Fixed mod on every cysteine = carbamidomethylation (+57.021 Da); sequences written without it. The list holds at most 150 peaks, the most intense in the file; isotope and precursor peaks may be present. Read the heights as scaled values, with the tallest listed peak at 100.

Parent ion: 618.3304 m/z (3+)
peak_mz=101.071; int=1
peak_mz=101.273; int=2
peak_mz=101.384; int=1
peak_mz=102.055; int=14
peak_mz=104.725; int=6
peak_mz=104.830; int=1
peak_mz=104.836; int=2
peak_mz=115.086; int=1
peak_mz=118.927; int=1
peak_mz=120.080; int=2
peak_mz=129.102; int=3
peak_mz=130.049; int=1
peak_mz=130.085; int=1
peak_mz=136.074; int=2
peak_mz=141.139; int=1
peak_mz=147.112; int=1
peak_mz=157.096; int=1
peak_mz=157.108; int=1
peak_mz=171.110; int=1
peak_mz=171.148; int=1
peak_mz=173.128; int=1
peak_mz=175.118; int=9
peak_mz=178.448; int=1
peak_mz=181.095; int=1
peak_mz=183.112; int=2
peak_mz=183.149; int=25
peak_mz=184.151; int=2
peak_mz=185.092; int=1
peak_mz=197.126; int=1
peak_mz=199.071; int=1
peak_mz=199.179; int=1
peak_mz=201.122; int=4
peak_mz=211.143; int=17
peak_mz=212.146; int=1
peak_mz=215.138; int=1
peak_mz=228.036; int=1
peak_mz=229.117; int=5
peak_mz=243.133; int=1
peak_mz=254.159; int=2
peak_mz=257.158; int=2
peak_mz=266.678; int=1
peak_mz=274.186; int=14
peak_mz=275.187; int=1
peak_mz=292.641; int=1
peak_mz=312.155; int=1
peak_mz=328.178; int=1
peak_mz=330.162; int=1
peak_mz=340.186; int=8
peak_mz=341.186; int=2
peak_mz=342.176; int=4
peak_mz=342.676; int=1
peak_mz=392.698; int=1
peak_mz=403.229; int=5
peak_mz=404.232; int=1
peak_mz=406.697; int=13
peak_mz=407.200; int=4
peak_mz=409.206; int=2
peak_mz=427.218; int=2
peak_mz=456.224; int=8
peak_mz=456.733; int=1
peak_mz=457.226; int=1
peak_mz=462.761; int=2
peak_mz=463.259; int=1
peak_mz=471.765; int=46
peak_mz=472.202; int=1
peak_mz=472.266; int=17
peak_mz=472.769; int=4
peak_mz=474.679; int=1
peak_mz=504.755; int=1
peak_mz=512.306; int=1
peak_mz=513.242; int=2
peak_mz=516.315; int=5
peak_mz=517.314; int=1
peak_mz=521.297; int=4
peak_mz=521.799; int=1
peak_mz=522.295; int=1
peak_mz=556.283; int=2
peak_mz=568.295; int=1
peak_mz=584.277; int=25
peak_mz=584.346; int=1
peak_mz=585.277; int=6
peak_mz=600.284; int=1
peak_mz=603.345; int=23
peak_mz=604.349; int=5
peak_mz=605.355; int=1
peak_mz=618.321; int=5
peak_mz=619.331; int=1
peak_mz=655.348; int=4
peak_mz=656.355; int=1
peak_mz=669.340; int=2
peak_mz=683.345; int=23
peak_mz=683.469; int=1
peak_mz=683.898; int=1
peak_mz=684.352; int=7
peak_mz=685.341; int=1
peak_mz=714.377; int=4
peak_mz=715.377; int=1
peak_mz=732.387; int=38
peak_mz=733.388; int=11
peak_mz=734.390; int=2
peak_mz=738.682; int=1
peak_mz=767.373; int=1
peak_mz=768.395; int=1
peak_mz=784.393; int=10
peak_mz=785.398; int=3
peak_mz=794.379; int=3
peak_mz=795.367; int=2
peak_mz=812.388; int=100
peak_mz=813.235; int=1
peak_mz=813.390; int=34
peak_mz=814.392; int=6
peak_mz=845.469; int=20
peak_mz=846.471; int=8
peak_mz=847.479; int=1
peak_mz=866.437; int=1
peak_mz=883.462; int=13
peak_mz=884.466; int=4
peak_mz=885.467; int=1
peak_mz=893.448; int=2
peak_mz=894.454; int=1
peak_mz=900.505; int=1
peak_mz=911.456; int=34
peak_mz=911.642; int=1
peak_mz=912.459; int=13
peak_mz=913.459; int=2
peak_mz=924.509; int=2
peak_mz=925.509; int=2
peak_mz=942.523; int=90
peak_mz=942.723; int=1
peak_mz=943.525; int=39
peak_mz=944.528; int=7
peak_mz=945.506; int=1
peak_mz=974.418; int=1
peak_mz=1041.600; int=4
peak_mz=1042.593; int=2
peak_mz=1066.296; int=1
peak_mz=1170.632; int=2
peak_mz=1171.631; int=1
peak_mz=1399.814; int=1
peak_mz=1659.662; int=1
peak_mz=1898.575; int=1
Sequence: RPSDGAVEVPLESIEVR [99%]
Molecular formula: C79H133N23O28; Theoretical neutral mass: 1851.9690 Da; Precursor error: +0.2 ppm; Cleavages seen: 14 of 16; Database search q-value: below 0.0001; Species: Marchantia polymorpha; Residues whose order the peaks leave open: R1-P2, S3-D4
Assigned peaks: 175.118 is y1+ +R; 274.186 is y2+ +V; 403.229 is y3+ +E; 516.315 is y4+ +I; 603.345 is y5+ +S; 732.387 is y6+ +E; 845.469 is y7+ +L; 942.523 is y8+ +P; 471.765 is y8++; 1041.600 is y9+ +V; 521.297 is y9++; 1170.632 is y10+ +E; 254.159 is b2+ +RP; 456.224 is b4+ +SD; 513.242 is b5+ +G; 584.277 is b6+ +A; 292.641 is b6++; 683.345 is b7+ +V; 342.176 is b7++; 812.388 is b8+ +E; 406.697 is b8++; 911.456 is b9+ +V; 504.755 is b10++ +P; 669.340 is b13++ +LES; 157.108 is y1-H2O+; 257.158 is y2-NH3+; 714.377 is y6-H2O+; 924.509 is y8-H2O+; 462.761 is y8-H2O++; 794.379 is b8-H2O+; 795.367 is b8-NH3+; 893.448 is b9-H2O+; 556.283 is a6+; 655.348 is a7+; 784.393 is a8+; 883.462 is a9+; 157.096 is internal PS-CO; 173.128 is internal SI-CO; 183.112 is internal SI-H2O; 183.149 is internal PL-CO; 185.092 is internal PS; 197.126 is internal VP; 201.122 is internal SI; 211.143 is internal PL; 215.138 is internal LE-CO; 229.117 is internal VE; 243.133 is internal LE; 312.155 is internal LES-H2O; 330.162 is internal LES; 340.186 is internal PLE; 427.218 is internal PLES; 102.055 is imm. E; 184.151 is internal PL-CO 13C; 212.146 is internal PL 13C; 275.187 is y2+ 13C; 341.186 is internal PLE 13C; 342.676 is b7++ 13C; 404.232 is y3+ 13C; 407.200 is b8++ 13C; 457.226 is b4+ 13C; 463.259 is y8-H2O++ 13C; 472.266 is y8++ 13C; 472.769 is y8++ 13C2; 517.314 is y4+ 13C; 521.799 is y9++ 13C; 585.277 is b6+ 13C; 604.349 is y5+ 13C; 605.355 is y5+ 13C2; 656.355 is a7+ 13C; 684.352 is b7+ 13C; 715.377 is y6-H2O+ 13C; 733.388 is y6+ 13C; 734.390 is y6+ 13C2; 785.398 is a8+ 13C; 813.390 is b8+ 13C; 814.392 is b8+ 13C2; 846.471 is y7+ 13C; 847.479 is y7+ 13C2; 884.466 is a9+ 13C; 885.467 is a9+ 13C2; 894.454 is b9-H2O+ 13C; 912.459 is b9+ 13C; 913.459 is b9+ 13C2; 925.509 is y8-H2O+ 13C; 943.525 is y8+ 13C; 944.528 is y8+ 13C2; 1171.631 is y10+ 13C

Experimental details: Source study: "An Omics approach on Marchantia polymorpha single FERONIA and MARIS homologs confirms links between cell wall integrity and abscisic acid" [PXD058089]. Sampled organism(s): Marchantia polymorpha. The sample: run type: fraction series; material: thallus with rhizoids; pooled conditions: Tak-1, Tak-2, Mpfer-1, Mpmri-1; extract: strong cation exchange fractionation; fraction: SCX fraction 8. For digestion, trypsin was used. Instrument used: Q Exactive Plus. Fragmentation used: HCD.